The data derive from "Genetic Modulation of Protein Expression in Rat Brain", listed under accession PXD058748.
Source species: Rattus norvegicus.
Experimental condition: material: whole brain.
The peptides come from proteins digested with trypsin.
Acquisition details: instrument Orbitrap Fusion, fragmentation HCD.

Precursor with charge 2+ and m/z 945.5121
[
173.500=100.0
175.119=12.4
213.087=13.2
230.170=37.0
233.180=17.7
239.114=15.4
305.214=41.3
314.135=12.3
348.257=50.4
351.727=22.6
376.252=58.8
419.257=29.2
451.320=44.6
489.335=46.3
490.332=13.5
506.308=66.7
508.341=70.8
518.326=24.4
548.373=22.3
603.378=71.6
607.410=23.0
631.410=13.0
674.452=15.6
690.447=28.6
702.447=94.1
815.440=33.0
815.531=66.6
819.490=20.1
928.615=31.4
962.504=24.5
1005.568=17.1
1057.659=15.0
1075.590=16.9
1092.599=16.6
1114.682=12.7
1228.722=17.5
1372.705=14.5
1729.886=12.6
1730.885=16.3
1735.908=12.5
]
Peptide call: (+304.21)-NVLC(+57.02)GNIPPDLFAR
Certainty: secure
Runners-up: none close
PTMs: a TMTpro tag on the N-terminus and carbamidomethylation on C4
Theoretical neutral mass: 1889.0154 Da
Explained intensity: 23%
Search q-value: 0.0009
Stretches of unproven order: C4-N6, P8-D10, L11-A13
Fragment annotation:
[
173.500=100.0 ?
175.119=12.4 y1
213.087=13.2 ?
230.170=37.0 ?
233.180=17.7 ?
239.114=15.4 ?
305.214=41.3 intact tag
314.135=12.3 ?
348.257=50.4 ?
351.727=22.6 ?
376.252=58.8 ?
419.257=29.2 b1
451.320=44.6 ?
489.335=46.3 ?
490.332=13.5 a2
506.308=66.7 y4
508.341=70.8 ?
518.326=24.4 b2
548.373=22.3 ?
603.378=71.6 ?
607.410=23.0 ?
631.410=13.0 b3
674.452=15.6 ?
690.447=28.6 ?
702.447=94.1 ?
815.440=33.0 y7
815.531=66.6 ?
819.490=20.1 ?
928.615=31.4 ?
962.504=24.5 b6
1005.568=17.1 ?
1057.659=15.0 ?
1075.590=16.9 b7
1092.599=16.6 ?
1114.682=12.7 ?
1228.722=17.5 ?
1372.705=14.5 y12
1729.886=12.6 ?
1730.885=16.3 ?
1735.908=12.5 ?
]
Looks chimeric with: (+304.21)-AINVLLEGNPDTHSWEM(+15.99)VGK(+304.21) [z=3] - y1 451.320 | b2 489.335 | y2 508.341 | b3 603.378 | y3 607.410 | b4 702.447 | b5 815.531 | b6 928.615 | b7 1057.659 | b8 1114.682 | b9 1228.722